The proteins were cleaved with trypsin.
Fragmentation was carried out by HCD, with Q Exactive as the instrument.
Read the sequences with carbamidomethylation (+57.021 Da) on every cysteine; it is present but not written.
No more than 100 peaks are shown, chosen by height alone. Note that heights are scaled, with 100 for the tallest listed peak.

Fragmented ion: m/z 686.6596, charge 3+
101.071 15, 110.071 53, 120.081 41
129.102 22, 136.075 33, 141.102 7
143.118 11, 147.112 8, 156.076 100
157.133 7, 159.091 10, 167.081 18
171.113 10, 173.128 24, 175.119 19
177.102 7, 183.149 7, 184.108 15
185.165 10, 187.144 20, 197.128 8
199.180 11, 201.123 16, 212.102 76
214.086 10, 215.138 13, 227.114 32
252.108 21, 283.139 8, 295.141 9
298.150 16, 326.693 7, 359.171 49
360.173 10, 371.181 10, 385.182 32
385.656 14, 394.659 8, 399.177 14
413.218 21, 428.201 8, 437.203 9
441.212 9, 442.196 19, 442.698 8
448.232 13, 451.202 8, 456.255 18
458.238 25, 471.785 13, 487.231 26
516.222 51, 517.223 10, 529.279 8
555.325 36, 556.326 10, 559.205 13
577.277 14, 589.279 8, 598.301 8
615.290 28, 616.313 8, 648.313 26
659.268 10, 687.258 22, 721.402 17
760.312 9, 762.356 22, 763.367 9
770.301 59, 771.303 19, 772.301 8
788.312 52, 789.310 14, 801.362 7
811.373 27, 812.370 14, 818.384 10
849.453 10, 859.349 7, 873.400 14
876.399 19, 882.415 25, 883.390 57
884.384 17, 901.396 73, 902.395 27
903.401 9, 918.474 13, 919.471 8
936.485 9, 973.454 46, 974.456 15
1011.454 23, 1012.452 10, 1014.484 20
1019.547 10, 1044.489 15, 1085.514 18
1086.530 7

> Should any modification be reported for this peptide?
Negative.

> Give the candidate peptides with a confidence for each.
GGHFCGATLIAPNFVMSAAH (0.99)

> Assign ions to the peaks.
110.071 is imm(H), 120.081 is imm(F), 156.076 is y1, 184.108 is internal PN-CO, 187.144 is internal TL-CO, 197.128 is internal TL-H2O, 212.102 is internal PN, 215.138 is internal TL, 227.114 is y2, 252.108 is b3, 283.139 is internal APN, 298.150 is y3, 359.171 is internal PNF, 360.173 is internal PNF 13C, 371.181 is a4, 385.182 is y4, 385.656 is b8-H2O^2, 394.659 is b8^2, 399.177 is b4, 442.196 is b9-H2O^2, 442.698 is b9-H2O^2 13C, 451.202 is b9^2, 458.238 is internal PNFV, 487.231 is y9^2, 516.222 is y5, 517.223 is y5 13C, 559.205 is b5, 589.279 is internal PNFVM, 615.290 is y6, 762.356 is y7, 763.367 is y7 13C, 770.301 is b8-H2O, 771.303 is b8-H2O 13C, 772.301 is b8-H2O 13C2, 788.312 is b8, 789.310 is b8 13C, 873.400 is a9, 876.399 is y8, 883.390 is b9-H2O, 901.396 is b9, 902.395 is b9 13C, 903.401 is b9 13C2, 973.454 is y9, 974.456 is y9 13C, 1014.484 is b10, 1044.489 is y10, 1085.514 is b11

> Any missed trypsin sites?
No missed sites.

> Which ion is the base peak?
m/z 156.076 corresponds to y1, i.e. the last residue (H), charge 1+.